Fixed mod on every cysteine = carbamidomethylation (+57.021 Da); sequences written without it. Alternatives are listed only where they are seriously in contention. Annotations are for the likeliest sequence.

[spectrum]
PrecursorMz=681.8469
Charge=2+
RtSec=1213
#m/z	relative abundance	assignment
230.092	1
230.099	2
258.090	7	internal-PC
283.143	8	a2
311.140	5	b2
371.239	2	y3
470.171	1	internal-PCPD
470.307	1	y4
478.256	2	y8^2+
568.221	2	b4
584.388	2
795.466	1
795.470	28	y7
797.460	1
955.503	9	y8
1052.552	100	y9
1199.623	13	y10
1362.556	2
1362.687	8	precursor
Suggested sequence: YFPCPDLVPVR
Confidence in the match: 0.99
Formula: C64H95N15O16S
Monoisotopic mass: 1361.6802 Da
Bond coverage: 6 of 10
From protein: Aspartyl/glutamyl-tRNA(Asn/Gln) amidotransferase subunit B (gatB, B2UMA7)
Species: Akkermansia muciniphila

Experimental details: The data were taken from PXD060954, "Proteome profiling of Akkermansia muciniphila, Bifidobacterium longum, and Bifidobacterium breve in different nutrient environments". Derived from Akkermansia muciniphila ATCC BAA-835. Sample conditions: strain: ATCC BAA-835; treatment: monoculture; medium: BHI base medium; material: cell pellet; time: 24 h. Digestion of the proteins employed trypsin. The measurements were made on timsTOF Pro.